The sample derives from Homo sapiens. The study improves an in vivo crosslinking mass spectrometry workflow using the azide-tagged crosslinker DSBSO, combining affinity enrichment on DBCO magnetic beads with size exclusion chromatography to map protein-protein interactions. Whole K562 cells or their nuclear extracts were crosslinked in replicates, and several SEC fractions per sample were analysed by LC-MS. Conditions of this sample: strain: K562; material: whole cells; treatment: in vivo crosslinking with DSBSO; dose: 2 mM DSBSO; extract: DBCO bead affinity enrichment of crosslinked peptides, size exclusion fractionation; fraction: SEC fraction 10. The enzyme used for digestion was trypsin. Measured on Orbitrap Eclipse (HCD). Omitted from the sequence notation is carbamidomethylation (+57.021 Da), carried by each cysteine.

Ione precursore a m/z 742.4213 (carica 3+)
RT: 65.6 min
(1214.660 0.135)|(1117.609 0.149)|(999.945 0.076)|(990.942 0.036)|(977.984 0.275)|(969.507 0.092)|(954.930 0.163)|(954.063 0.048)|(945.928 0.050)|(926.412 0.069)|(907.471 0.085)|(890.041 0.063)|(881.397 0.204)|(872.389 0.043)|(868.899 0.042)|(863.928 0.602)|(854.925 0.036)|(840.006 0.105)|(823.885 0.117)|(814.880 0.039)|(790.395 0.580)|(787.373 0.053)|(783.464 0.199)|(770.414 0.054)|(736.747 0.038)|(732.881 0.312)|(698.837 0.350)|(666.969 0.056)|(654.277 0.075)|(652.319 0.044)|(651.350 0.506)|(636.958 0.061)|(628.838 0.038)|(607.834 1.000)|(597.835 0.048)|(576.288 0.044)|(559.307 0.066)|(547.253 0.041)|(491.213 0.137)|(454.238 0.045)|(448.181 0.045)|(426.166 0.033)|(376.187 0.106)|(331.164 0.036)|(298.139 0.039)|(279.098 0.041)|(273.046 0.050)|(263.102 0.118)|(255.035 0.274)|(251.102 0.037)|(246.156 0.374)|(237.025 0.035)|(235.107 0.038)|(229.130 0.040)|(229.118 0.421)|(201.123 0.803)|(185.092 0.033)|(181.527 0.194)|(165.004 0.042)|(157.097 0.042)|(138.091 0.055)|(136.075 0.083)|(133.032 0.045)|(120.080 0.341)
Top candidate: FGNEVIPVTVTVKGQPDVVVK (60%) or another sequence or form (40%)
Observed mass: 2224.242 Da
What each peak is:
Imm-F: 120.08
y15^2+: 783.46
y16^2+: 840.01
y18^2+: 954.06
b4: 448.18
b5: 547.25
p-NH3^3+: 736.75